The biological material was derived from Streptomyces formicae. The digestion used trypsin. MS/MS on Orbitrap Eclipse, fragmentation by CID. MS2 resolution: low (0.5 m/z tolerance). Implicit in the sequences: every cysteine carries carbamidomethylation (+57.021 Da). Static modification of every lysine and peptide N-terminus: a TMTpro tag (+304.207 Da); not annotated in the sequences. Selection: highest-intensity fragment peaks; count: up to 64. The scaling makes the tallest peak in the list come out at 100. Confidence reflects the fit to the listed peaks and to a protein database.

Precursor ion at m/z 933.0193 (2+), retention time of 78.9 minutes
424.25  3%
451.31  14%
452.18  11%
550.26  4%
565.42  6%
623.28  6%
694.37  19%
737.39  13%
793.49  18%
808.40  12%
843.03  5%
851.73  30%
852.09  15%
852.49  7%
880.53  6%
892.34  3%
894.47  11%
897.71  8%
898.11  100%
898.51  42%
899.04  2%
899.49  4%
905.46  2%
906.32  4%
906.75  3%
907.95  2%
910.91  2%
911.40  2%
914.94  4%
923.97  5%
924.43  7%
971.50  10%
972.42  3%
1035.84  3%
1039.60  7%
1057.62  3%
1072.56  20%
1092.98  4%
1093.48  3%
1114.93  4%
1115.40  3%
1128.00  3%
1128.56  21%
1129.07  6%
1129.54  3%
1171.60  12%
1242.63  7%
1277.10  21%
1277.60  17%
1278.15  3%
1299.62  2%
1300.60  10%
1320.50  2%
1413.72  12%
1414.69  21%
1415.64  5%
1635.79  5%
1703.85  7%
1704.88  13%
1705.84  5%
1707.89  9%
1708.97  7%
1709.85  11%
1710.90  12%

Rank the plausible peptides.
FLEVTYANGDK
Probability correct: 99%

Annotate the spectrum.
424.25 a1+ | 451.31 y1+ | 565.42 b2+ | 623.28 y3+ | 694.37 b3+ | 737.39 y4+ | 793.49 b4+ | 808.40 y5+ | 894.47 b5+ | 923.97 parent-H2O++ | 971.50 y6+ | 972.42 y6+ isotope | 1039.60 b6-H2O+ | 1057.62 b6+ | 1072.56 y7+ | 1128.56 b7+ | 1171.60 y8+ | 1242.63 b8+ | 1299.62 b9+ | 1300.60 y9+ | 1413.72 y10+ | 1414.69 b10+ | 1415.64 b10+ isotope

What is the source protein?
AAA ATPase forming ring-shaped complexes (arc, A0A291Q4L0), residues 473 to 483.

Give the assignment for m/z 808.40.
m/z 808.40: y5+, the last 5 residues (ANGDK), charge 1+.